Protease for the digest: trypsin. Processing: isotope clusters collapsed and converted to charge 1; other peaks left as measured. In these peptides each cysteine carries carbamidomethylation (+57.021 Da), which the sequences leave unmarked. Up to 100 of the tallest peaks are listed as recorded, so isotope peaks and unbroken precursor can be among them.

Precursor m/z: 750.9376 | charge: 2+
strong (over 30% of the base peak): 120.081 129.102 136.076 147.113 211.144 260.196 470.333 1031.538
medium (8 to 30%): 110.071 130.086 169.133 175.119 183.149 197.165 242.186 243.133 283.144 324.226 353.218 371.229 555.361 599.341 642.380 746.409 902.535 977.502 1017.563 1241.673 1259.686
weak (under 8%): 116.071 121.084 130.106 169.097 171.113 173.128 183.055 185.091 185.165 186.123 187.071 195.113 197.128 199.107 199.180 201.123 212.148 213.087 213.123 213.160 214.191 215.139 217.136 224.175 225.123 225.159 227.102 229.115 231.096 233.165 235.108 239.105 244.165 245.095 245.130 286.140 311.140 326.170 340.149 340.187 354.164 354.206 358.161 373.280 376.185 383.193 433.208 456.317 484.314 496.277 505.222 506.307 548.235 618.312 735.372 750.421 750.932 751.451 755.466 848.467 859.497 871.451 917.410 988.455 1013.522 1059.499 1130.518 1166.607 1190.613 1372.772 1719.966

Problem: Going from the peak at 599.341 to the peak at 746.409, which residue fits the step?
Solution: Gap 147.068: phenylalanine (F), residue mass 147.068.

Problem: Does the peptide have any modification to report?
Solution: No, there is none to report.

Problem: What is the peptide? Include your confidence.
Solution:
1) KLELDFLGDPLLK: 99%

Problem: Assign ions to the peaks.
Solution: 120.081 -> imm. F | 121.084 -> imm. F iso1 | 129.102 -> y1-H2O | 130.086 -> y1-NH3 | 130.106 -> y1-H2O iso1 | 147.113 -> y1 | 171.113 -> internal LG | 183.149 -> internal PL-CO | 185.091 -> internal DP-CO | 211.144 -> internal PL | 212.148 -> internal PL iso1 | 213.087 -> internal DP | 214.191 -> a2 | 215.139 -> internal LE-CO | 224.175 -> b2-H2O | 225.123 -> internal LE-H2O | 225.159 -> b2-NH3 | 242.186 -> b2 | 243.133 -> internal LE | 260.196 -> y2 | 286.140 -> internal LGD | 324.226 -> internal PLL | 326.170 -> internal DPL | 340.149 -> internal ELD-H2O | 353.218 -> b3-H2O | 354.206 -> b3-NH3 | 358.161 -> internal ELD | 371.229 -> b3 | 373.280 -> y3 | 376.185 -> internal LDF | 383.193 -> internal LGDP | 433.208 -> internal DFLG | 456.317 -> a4 | 470.333 -> y4 | 484.314 -> b4 | 599.341 -> b5 | 642.380 -> y6 | 746.409 -> b6 | 750.932 -> p(2+) | 755.466 -> y7 | 859.497 -> b7 | 902.535 -> y8 | 1013.522 -> b9-H2O | 1017.563 -> y9 | 1031.538 -> b9 | 1241.673 -> b11 | 1259.686 -> y11 | 1372.772 -> y12

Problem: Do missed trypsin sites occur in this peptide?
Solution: 1, after K1.

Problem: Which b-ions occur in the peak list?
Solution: b2, b3, b4, b5, b6, b7, b9 and b11.

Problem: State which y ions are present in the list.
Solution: y1, y2, y3, y4, y6, y7, y8, y9, y11 and y12.